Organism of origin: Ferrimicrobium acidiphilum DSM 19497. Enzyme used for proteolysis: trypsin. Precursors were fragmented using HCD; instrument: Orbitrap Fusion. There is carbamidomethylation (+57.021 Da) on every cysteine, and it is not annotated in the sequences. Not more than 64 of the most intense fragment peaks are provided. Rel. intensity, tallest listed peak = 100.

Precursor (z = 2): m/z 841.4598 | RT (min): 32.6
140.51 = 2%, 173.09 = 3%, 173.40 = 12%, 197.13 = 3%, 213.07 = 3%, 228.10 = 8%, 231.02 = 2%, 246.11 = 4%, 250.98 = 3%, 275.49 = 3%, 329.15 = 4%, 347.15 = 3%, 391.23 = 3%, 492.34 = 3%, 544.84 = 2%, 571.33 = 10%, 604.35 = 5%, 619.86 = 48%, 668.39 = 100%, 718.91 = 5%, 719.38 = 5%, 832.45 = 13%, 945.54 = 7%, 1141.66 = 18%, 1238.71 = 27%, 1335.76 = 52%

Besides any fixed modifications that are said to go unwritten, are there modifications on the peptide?
Modifications to report: none.

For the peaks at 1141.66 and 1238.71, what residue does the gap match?
They sit 97.05 apart, and that matches proline (P) (residue mass 97.05).

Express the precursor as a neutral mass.
Neutral mass = 2 × (m/z − 1.00728) = 1680.905 Da.

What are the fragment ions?
- y6, 604.35
- y8 +ID, 832.45
- y9 +L, 945.54
- y11 +PV, 1141.66
- y11++, 571.33
- y12 +P, 1238.71
- y12++, 619.86
- y13 +P, 1335.76
- y13++, 668.39
- y14++ +T, 718.91
- b3 +SSA, 246.11
- b4 +T, 347.15
- b3-H2O, 228.10
- b4-H2O, 329.15
- internal AT, 173.09
- internal PV, 197.13
- internal PPPV, 391.23

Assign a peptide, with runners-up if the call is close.
SSATPPPVLIDSVATAR (confidence 0.99)

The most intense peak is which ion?
At m/z 668.39: y13++, corresponding to the last 13 residues (PPPVLIDSVATAR), charge 2+.

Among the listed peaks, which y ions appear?
y6, y8, y9, y11, y12, y13 and y14.

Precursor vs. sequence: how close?
Theoretical m/z 841.4596; mass error +0.2 ppm.